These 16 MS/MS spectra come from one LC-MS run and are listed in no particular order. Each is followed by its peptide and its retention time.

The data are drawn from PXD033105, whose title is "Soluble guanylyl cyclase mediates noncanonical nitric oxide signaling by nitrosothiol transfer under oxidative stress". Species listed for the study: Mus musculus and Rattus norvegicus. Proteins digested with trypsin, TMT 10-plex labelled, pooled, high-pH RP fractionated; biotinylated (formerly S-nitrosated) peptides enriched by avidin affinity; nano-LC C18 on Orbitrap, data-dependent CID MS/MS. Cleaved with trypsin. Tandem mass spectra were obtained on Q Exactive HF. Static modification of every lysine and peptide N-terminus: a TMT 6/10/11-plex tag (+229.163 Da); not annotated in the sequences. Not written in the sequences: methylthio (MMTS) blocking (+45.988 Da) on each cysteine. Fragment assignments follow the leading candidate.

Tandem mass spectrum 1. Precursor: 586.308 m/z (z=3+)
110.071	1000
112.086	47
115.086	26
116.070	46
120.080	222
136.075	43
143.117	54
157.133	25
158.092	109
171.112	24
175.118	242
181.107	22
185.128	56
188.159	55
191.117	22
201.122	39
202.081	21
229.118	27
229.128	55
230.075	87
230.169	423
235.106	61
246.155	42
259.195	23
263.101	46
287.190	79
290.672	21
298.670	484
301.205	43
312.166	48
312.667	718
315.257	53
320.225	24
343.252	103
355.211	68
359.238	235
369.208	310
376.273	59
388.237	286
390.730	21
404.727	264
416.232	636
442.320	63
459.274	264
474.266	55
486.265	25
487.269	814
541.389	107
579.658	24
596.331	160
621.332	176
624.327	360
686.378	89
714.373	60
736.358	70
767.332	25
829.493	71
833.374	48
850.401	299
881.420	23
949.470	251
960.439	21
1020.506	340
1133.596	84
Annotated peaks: imm H 110.071, imm R-NH3 112.086, imm F 120.080, internal-AV-CO 143.117, internal-LA-CO 157.133, y1-NH3+ 158.092, internal-AV 171.112, y1+ 175.118, internal-LA 185.128, internal-DL-CO 201.122, internal-ND-CO 202.081, internal-DL 229.118, y2-NH3+ 229.128, internal-ND 230.075, tag ion 230.169, internal-DF-CO 235.106, y2+ 246.155, a1+ 259.195, internal-DF 263.101, b1+ 287.190, b4++ 312.667, y3+ 359.238, b5++ 369.208, a2+ 388.237, b6++ 404.727, b2+ 416.232, a3+ 459.274, y4+ 474.266, b3+ 487.269, a4+ 596.331, y5+ 621.332, b4+ 624.327, y6+ 736.358, y7-NH3+ 833.374, y7+ 850.401, y8+ 949.470, y9+ 1020.506, y10+ 1133.596
Proposed peptide: GEAHLAVNDFDLAR (prob. 99%)
RT (min): 128.8

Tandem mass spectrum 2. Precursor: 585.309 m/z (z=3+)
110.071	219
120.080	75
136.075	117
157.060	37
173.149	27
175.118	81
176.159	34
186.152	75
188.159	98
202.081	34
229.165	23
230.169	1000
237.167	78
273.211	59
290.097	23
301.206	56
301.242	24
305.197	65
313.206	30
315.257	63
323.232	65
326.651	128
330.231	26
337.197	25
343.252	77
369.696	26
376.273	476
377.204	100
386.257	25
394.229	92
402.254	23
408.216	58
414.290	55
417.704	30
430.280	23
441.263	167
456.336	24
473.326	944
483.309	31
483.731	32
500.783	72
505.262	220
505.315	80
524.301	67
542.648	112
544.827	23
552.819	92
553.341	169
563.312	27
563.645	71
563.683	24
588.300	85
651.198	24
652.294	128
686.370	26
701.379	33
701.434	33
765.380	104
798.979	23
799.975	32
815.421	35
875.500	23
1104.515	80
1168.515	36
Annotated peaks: tag ion 230.169, y2++ 237.167, internal-SSD 290.097, y1+ 376.273, b1+ 377.204, b2-CH4SO+ 441.263, y2+ 473.326, b2+ 505.262, b3-CH4SO+ 588.300, b3+ 652.294, b4-CH4SO+ 701.379, y4+ 701.434, b4+ 765.380, b5-CH4SO+ 815.421, y6+ 875.500, b8-CH4SO+ 1104.515, b8+ 1168.515
Proposed peptide: M[Oxidation]QM[Oxidation]INSSDLPK (prob. 99%)
RT (min): 105.8

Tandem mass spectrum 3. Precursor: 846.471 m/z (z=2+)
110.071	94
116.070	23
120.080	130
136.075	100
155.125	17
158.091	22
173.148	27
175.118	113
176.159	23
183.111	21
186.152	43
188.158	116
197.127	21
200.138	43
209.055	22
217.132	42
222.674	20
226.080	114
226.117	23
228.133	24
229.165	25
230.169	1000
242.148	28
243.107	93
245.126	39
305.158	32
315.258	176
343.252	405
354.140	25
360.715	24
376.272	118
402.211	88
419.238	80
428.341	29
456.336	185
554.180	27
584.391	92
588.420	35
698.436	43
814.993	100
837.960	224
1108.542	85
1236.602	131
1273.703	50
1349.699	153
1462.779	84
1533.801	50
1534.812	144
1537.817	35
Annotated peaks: imm F 120.080, imm Y 136.075, y1-NH3+ 158.091, y1+ 175.118, internal-QV-CO 200.138, internal-PF-CO 217.132, internal-QV 228.133, tag ion 230.169, internal-IQ 242.148, internal-QN 243.107, internal-PF 245.126, y2-NH3+ 305.158, a1+ 315.258, b1+ 343.252, y3-NH3+ 402.211, y3+ 419.238, a2+ 428.341, b2+ 456.336, b3+ 584.391, b4+ 698.436, precursor-NH3++ 837.960, y9+ 1108.542, y10+ 1236.602, b9+ 1273.703, y11+ 1349.699
Proposed peptide: LIQNQVANYPFR (prob. 99%)
RT (min): 154.7

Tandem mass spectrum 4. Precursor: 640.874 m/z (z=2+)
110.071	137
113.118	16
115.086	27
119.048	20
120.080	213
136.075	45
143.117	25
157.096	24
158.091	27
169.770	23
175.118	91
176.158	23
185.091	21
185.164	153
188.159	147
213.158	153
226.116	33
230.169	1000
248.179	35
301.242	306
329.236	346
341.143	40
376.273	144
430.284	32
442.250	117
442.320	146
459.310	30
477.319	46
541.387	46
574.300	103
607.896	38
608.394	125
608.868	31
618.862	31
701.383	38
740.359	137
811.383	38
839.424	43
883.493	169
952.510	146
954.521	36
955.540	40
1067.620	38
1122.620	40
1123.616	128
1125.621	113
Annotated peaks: tag ion 230.169, a1+ 301.242, b1+ 329.236, y1+ 376.273, b2+ 442.320, y2-H2O+ 459.310, y2+ 477.319, b3+ 541.387, y4+ 740.359, y5+ 839.424, y6+ 952.510
Proposed peptide: VIVCNTK (prob. 98%)
RT (min): 134.3

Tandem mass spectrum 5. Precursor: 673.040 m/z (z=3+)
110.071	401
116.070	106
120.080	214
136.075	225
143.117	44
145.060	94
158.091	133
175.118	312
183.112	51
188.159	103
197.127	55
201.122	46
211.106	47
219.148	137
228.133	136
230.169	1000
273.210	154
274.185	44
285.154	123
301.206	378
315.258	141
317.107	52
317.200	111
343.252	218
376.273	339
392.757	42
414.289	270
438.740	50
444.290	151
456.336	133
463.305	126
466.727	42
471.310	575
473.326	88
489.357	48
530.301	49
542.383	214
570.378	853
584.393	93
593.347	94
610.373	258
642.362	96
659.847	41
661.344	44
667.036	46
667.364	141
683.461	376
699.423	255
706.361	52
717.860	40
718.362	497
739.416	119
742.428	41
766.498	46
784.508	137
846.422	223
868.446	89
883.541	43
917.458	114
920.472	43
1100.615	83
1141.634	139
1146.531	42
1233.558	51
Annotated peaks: imm H 110.071, imm F 120.080, tag ion 230.169, a1+ 315.258, b1+ 343.252, y1+ 376.273, y5++ 438.740, b2+ 456.336, y2+ 463.305, b3+ 584.393, y3-NH3+ 593.347, y3+ 610.373, y10++ 659.847, precursor-H2O+++ 667.036, precursor-NH3+++ 667.364, b4+ 699.423, y4+ 739.416, b6+ 883.541, b9+ 1141.634
Proposed peptide: ILQDIASGNHEFSK (prob. 99%)
Apparently also in the isolation window: AIGVLTSGGDAQGMNAAVR/3 at m/z 673.03, with y1+ 175.118, y2+ 274.185, b2+ 414.289, b3+ 471.310, y5+ 530.301, b4+ 570.378, y6+ 661.344, b5+ 683.461, y7+ 718.362, b6+ 784.508, y8+ 846.422, y9+ 917.458, b10+ 1100.615, y12+ 1146.531, y13+ 1233.558
RT (min): 143.5

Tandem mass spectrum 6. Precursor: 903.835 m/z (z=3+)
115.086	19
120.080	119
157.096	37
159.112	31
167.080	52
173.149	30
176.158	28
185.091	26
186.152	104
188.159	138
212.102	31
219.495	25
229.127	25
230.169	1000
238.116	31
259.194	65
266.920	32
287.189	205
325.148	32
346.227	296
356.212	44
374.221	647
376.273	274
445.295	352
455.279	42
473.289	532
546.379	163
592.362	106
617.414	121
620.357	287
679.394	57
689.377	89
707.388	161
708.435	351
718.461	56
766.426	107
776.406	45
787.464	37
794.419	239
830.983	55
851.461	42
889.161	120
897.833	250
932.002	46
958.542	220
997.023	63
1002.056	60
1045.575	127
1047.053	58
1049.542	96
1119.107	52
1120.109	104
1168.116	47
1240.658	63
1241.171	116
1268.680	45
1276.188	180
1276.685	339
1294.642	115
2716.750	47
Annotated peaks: imm F 120.080, internal-SP-CO 157.096, internal-SP-H2O 167.080, internal-SP 185.091, internal-PN 212.102, tag ion 230.169, a1+ 259.194, b1+ 287.189, a2+ 346.227, b2-H2O+ 356.212, b2+ 374.221, y1+ 376.273, a3+ 445.295, b3-H2O+ 455.279, b3+ 473.289, y3+ 546.379, a4+ 592.362, y4+ 617.414, b4+ 620.357, a5+ 679.394, b5-H2O+ 689.377, b5+ 707.388, y9++ 708.435, y5+ 718.461, a6+ 766.426, b6-H2O+ 776.406, y11++ 787.464, b6+ 794.419, y12++ 830.983, precursor-H2O+++ 897.833, b15++ 932.002, y15++ 958.542, y16++ 1002.056, y17++ 1045.575, b17++ 1047.053, b9+ 1049.542, y18++ 1119.107, b12+ 1294.642
Proposed peptide: GSVFSSPSASGTPNKETAGLK (prob. 99%)
RT (min): 125.6

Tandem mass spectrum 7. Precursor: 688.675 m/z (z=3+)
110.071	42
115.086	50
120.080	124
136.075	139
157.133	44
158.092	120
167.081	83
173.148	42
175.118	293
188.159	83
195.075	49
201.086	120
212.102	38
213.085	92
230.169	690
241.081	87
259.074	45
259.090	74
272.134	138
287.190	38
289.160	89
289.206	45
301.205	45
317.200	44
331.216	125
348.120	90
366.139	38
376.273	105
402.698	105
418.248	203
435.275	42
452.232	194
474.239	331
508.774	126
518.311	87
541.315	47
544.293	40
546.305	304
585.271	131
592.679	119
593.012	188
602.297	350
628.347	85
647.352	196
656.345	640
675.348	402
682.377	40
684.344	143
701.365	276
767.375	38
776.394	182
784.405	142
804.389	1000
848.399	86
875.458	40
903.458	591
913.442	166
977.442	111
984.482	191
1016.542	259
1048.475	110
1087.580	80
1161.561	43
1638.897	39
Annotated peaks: y1-NH3+ 158.092, y1+ 175.118, internal-AE 201.086, tag ion 230.169, internal-EE-H2O 241.081, internal-EE 259.090, y2-NH3+ 272.134, y2+ 289.160, b1+ 331.216, internal-AEM[Oxidation] 348.120, b2+ 418.248, y4+ 474.239, a3+ 518.311, b3+ 546.305, y5-NH3+ 585.271, y5+ 602.297, a4+ 647.352, b4+ 675.348, y6-NH3+ 684.344, y6+ 701.365, a5+ 776.394, y7-CH4SO+ 784.405, b5+ 804.389, y7+ 848.399, a6+ 875.458, b6+ 903.458, y8-CH4SO+ 913.442, y8+ 977.442, y9-CH4SO+ 984.482, b7+ 1016.542, y9+ 1048.475, b8+ 1087.580, y10+ 1161.561
Proposed peptide: TSQEEVLAEM[Oxidation]VQGQNR (prob. 99%)
RT (min): 117.2

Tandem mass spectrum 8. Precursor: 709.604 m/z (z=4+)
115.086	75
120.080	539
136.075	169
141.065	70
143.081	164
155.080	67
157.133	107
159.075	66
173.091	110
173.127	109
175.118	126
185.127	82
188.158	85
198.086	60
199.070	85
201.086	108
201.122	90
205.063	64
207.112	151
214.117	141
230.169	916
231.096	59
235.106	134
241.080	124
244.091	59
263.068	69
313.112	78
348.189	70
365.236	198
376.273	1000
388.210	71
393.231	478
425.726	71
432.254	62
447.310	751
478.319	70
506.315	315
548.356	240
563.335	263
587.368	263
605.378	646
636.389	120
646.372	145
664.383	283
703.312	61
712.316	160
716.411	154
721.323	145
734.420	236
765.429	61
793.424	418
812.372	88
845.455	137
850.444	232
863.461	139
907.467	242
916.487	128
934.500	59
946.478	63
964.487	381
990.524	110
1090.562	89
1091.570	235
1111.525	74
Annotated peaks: imm F 120.080, imm Y 136.075, internal-GT-H2O 141.065, internal-TA-H2O 155.080, internal-LA-CO 157.133, internal-GT 159.075, internal-TA 173.091, internal-SI-CO 173.127, internal-LA 185.127, internal-AE 201.086, internal-SI 201.122, internal-GM[Oxidation] 205.063, internal-SF-CO 207.112, tag ion 230.169, internal-TE 231.096, internal-SF 235.106, internal-DQ 244.091, internal-M[Oxidation]D 263.068, internal-ISF 348.189, a1+ 365.236, y1+ 376.273, b1+ 393.231, y2+ 447.310, a2+ 478.319, b2+ 506.315, y3+ 548.356, b3+ 563.335, y4-H2O+ 587.368, y4+ 605.378, a4+ 636.389, b4-H2O+ 646.372, b4+ 664.383, y5-H2O+ 716.411, y5+ 734.420, a5+ 765.429, b5+ 793.424, y6-H2O+ 845.455, b6+ 850.444, y6+ 863.461, b7+ 907.467, y7-H2O+ 916.487, y7+ 934.500, b8-H2O+ 946.478, b8+ 964.487, b9+ 1111.525
Proposed peptide: YIGTEGGGM[Oxidation]DQSISFLAEEGTAK (prob. 99%)
RT (min): 166.1

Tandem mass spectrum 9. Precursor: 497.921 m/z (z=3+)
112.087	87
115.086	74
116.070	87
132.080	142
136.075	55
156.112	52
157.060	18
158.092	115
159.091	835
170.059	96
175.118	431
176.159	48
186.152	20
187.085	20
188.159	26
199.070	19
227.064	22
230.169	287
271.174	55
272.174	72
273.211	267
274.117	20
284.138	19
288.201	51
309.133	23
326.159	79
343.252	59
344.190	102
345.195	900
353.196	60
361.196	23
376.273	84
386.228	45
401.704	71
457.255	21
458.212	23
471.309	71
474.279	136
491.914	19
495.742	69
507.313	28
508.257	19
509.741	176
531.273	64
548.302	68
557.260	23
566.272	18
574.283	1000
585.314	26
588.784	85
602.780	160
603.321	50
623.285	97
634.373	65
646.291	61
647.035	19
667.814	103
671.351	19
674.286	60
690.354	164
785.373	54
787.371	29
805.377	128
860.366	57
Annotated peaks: imm R-NH3 112.087, y1-NH3+ 158.092, imm W 159.091, y1+ 175.118, tag ion 230.169, y2-NH3+ 271.174, y2+ 288.201, b3++ 344.190, b1+ 345.195, b4++ 401.704, y3-NH3+ 457.255, internal-WRD 458.212, y3+ 474.279, precursor-H2O+++ 491.914, b6++ 509.741, b2+ 531.273, y8++ 574.283, y4-H2O+ 585.314, b7++ 602.780, y4+ 603.321, y5+ 690.354, b4-NH3+ 785.373, y6-H2O+ 787.371, y6+ 805.377
Proposed peptide: DWRDSEWIR (prob. 99%)
RT (min): 128.3

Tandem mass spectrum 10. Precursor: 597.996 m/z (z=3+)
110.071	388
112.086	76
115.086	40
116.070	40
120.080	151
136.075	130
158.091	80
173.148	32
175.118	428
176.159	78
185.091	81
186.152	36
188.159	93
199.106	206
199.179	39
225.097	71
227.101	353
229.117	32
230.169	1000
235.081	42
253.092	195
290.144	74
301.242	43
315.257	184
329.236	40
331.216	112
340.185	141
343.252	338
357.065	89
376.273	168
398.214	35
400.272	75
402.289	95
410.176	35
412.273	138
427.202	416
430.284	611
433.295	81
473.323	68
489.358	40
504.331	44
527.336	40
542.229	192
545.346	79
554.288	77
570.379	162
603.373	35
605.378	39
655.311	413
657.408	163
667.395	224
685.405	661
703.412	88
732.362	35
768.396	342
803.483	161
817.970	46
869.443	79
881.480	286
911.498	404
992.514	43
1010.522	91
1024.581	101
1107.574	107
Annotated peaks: imm H 110.071, imm R-NH3 112.086, y1-NH3+ 158.091, y1+ 175.118, internal-SP 185.091, internal-PE-CO 199.106, internal-DH-CO 225.097, internal-PE 227.101, internal-LD 229.117, tag ion 230.169, internal-DH 253.092, y2+ 290.144, a1+ 315.257, internal-PEL 340.185, b1+ 343.252, a2+ 402.289, y3-NH3+ 410.176, b2-H2O+ 412.273, y3+ 427.202, b2+ 430.284, b3+ 527.336, y4+ 542.229, y9++ 554.288, y5+ 655.311, a5+ 657.408, b5-H2O+ 667.395, b5+ 685.405, y6+ 768.396, y7+ 881.480, b7+ 911.498, y8-H2O+ 992.514, y8+ 1010.522, b8+ 1024.581, y9+ 1107.574
Proposed peptide: LSPASPELILDHDR (prob. 99%)
RT (min): 143.0

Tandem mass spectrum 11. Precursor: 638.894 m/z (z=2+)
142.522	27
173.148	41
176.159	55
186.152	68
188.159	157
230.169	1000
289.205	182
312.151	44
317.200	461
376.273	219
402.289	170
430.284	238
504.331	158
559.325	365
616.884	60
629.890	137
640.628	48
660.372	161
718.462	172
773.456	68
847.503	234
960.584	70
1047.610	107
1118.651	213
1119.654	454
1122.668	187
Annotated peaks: tag ion 230.169, a1+ 289.205, b1+ 317.200, y1+ 376.273, a2+ 402.289, b2+ 430.284, y2+ 504.331, b3+ 559.325, precursor-H2O++ 629.890, b4+ 660.372, y4+ 718.462, b5+ 773.456, y5+ 847.503, y6+ 960.584
Proposed peptide: SIETIQK (prob. 99%)
RT (min): 104.9

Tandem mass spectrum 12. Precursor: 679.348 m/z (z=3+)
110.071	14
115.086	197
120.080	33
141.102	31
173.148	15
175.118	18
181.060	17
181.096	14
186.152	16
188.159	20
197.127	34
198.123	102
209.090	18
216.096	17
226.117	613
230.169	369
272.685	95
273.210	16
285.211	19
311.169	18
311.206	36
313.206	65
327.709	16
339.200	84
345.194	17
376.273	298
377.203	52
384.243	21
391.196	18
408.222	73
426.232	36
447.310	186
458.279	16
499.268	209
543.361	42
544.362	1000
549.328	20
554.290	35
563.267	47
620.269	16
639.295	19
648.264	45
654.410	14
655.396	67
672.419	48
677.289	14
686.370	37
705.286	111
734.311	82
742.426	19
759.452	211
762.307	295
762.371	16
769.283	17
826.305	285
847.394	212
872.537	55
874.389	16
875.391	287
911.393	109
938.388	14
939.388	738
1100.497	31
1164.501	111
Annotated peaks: internal-PQ-CO 198.123, internal-SQ 216.096, internal-PQ 226.117, tag ion 230.169, y3++ 272.685, internal-LPQ 339.200, y1+ 376.273, b1+ 377.203, b2-CH4SO+ 384.243, internal-PQIS 426.232, y2+ 447.310, b3-CH4SO+ 499.268, y3+ 544.362, y8++ 549.328, internal-PQISQ 554.290, b3+ 563.267, b4-CH4SO+ 648.264, y4-H2O+ 654.410, y4-NH3+ 655.396, y4+ 672.419, b5-CH4SO+ 705.286, y5-NH3+ 742.426, y5+ 759.452, b6-CH4SO+ 762.307, b5+ 769.283, b6+ 826.305, y6+ 872.537, b7-CH4SO+ 875.391, a7+ 911.393, b7+ 939.388, b9-CH4SO+ 1100.497, b9+ 1164.501
Proposed peptide: M[Oxidation]ADCGGLPQISQPAK (prob. 99%)
RT (min): 150.8

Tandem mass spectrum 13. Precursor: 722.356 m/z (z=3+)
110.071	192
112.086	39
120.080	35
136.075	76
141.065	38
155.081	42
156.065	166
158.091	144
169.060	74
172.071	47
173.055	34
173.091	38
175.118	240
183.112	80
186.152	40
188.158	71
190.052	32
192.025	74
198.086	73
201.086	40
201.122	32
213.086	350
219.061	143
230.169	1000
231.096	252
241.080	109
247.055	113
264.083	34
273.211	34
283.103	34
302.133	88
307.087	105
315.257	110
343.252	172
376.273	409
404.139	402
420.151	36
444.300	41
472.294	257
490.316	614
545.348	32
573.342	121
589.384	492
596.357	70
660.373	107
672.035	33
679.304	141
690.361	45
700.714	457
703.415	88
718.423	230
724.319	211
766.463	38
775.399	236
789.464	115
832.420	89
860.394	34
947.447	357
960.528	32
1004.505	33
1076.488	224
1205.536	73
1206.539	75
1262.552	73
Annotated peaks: internal-GN 172.071, internal-DG 173.055, internal-AE-CO 173.091, internal-AE 201.086, internal-ET-H2O 213.086, tag ion 230.169, internal-ET 231.096, a1+ 315.257, b1+ 343.252, y1+ 376.273, a2+ 444.300, b2+ 472.294, y2+ 490.316, a3+ 545.348, b3+ 573.342, y3+ 589.384, b4+ 660.373, y4+ 718.423, b5+ 775.399, y5+ 789.464, b6+ 832.420, b7+ 947.447, y7+ 960.528, b8+ 1076.488, b9+ 1205.536, b9+ 13C 1206.539, b10+ 1262.552
Proposed peptide: LETSDGDEEGNAEVNK (prob. 99%)
RT (min): 106.6

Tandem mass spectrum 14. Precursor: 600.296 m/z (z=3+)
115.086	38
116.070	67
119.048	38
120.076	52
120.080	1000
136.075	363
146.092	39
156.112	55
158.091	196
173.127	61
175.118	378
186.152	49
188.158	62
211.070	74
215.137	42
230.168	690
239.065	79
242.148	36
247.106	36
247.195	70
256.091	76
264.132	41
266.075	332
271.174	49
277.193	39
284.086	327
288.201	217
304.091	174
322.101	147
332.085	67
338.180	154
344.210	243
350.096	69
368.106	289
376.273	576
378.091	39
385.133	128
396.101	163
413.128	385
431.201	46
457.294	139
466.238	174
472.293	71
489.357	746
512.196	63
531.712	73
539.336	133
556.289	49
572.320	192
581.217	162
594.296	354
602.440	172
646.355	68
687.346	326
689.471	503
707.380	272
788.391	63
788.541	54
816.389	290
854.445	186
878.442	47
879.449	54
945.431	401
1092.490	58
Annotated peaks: imm F 120.080, imm Y 136.075, y1-NH3+ 158.091, y1+ 175.118, tag ion 230.168, internal-LQ 242.148, y2+ 338.180, b1+ 344.210, b2+ 457.294, y3+ 466.238, b3+ 572.320, y4+ 594.296, b4+ 687.346, y5+ 707.380, a5+ 788.391, b5+ 816.389, y6+ 854.445, b6+ 945.431, b7+ 1092.490
Proposed peptide: NLDDEEFLQQYR (prob. 99%)
RT (min): 157.2

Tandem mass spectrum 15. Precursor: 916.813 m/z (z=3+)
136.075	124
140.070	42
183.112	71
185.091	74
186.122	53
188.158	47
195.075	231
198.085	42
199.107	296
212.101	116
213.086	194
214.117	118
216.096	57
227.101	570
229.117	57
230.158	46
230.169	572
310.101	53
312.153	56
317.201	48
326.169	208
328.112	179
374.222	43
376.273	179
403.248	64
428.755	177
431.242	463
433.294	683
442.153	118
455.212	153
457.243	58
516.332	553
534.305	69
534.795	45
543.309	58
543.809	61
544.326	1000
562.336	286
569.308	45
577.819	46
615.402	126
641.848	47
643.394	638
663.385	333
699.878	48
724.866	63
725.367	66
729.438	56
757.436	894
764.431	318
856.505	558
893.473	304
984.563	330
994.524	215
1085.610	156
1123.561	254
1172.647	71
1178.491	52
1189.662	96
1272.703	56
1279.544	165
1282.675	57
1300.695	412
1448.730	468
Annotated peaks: internal-VN-CO 186.122, internal-SQ-H2O 198.085, internal-PE-CO 199.107, internal-VN 214.117, internal-SQ 216.096, internal-PE 227.101, internal-EV 229.117, tag ion 230.169, b1+ 317.201, internal-PEV 326.169, b2+ 374.222, y1+ 376.273, a3+ 403.248, b3+ 431.242, y2+ 433.294, internal-PEVE 455.212, a4+ 516.332, b4+ 544.326, y3+ 562.336, a5+ 615.402, b5+ 643.394, y4+ 663.385, y11++ 724.866, y11++ 13C 725.367, a6+ 729.438, b6+ 757.436, y5+ 764.431, b7+ 856.505, y6+ 893.473, b8+ 984.563, y7+ 994.524, b9+ 1085.610, y8+ 1123.561, b10+ 1172.647, a11+ 1272.703, b11+ 1300.695, y11+ 1448.730
Proposed peptide: SGGLVNVQTSQPEVETETTEGK (prob. 99%)
RT (min): 133.6

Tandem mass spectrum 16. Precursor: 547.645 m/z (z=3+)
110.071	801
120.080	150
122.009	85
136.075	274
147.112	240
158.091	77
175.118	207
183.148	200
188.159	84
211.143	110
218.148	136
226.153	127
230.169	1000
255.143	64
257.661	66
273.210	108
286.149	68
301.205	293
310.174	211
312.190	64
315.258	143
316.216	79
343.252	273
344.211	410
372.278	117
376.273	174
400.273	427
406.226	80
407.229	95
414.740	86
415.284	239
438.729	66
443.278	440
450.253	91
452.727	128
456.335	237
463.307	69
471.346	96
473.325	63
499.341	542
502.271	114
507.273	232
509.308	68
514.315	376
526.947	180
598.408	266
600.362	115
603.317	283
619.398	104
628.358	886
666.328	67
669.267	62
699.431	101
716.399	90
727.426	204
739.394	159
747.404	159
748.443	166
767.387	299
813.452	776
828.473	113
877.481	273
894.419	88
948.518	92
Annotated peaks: y1-NH3+ 158.091, y1+ 175.118, tag ion 230.169, y2-NH3+ 286.149, internal-TPL 312.190, a1+ 316.216, b1+ 344.211, y7++ 407.229, a2+ 415.284, b2+ 443.278, y4+ 502.271, b3+ 514.315, a4+ 600.362, y5+ 603.317, b4+ 628.358, a5+ 699.431, y6+ 716.399, b5+ 727.426, y7+ 813.452, b6+ 828.473
Proposed peptide: NVANVTPLTAQQR (prob. 99%)
RT (min): 106.6